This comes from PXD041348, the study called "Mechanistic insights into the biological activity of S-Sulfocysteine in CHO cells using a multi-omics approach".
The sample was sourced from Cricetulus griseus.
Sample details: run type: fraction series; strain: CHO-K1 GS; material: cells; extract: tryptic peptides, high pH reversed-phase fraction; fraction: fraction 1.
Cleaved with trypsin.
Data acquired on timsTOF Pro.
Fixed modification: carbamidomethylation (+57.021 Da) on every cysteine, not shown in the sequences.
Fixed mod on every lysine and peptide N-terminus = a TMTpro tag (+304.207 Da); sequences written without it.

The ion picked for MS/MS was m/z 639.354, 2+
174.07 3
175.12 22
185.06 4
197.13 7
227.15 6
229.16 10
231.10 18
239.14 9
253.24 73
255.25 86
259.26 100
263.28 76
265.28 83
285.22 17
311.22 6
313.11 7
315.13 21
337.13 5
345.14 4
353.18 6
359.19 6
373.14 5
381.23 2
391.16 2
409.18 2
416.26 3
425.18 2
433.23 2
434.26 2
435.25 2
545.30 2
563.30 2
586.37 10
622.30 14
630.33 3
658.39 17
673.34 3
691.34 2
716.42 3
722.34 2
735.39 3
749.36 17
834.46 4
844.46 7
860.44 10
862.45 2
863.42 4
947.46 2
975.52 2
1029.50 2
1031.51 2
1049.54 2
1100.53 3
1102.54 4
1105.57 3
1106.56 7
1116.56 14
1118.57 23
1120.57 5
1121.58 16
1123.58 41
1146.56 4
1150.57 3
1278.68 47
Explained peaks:
y1: 175.12
b4: 749.36
y5: 586.37
y7: 844.46
a5: 834.46
y3: 416.26
b5: 862.45
b2: 563.30
b1: 434.26
Match: EEEGIQLR
Confidence: 0.55
Could also be: EEEGLQLR, 0.35
The I/L forms fit the peaks equally well.